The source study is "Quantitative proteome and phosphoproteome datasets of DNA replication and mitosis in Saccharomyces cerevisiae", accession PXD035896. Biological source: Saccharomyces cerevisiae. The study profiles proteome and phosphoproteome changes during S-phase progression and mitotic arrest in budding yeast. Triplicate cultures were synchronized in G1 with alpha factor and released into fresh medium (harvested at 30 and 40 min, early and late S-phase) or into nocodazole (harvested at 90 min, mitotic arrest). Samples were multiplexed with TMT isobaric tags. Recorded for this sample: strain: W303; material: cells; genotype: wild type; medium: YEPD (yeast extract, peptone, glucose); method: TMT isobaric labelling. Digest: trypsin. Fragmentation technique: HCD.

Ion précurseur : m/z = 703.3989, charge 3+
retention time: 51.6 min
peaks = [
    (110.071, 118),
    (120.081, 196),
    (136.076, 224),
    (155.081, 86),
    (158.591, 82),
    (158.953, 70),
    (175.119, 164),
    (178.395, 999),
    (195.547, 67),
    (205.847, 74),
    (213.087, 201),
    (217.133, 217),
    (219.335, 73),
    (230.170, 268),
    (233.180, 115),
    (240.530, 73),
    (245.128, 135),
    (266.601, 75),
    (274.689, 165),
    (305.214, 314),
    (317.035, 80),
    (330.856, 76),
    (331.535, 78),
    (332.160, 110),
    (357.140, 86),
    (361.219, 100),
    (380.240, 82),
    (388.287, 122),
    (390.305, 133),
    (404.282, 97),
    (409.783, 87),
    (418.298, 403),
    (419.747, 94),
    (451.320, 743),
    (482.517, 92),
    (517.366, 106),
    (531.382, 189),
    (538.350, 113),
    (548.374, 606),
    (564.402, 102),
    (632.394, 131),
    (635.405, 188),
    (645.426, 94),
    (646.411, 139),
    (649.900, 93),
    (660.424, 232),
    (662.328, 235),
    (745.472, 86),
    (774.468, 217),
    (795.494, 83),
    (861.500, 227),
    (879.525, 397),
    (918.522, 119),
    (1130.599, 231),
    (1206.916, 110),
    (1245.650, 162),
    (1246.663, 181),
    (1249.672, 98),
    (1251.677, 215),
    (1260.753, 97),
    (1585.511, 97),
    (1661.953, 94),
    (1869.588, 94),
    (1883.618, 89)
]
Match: [+304.2071]-LLENSGPDVPFSPK[+304.2071]
Est. probability: 99%
Mass error: -2.9 ppm
Explained intensity: 42%
From protein: Bud site selection protein RAX1 (RAX1, Q08760)
Taxon: Saccharomyces cerevisiae
Observed mass: 2107.175 Da
Order not shown by the fragments: P7-D8, P10-F11
Assigned peaks: immonium F at 120.081, y2^2+ at 274.689, tag ion at 305.214, internal-PFS at 332.160, internal-SGPD at 357.140, a1 at 390.305, b1 at 418.298, y1 at 451.320, b2 at 531.382, y2 at 548.374, y3 at 635.405, b3 at 660.424, b4 at 774.468, b5 at 861.500, y5 at 879.525, b6 at 918.522, b8 at 1130.599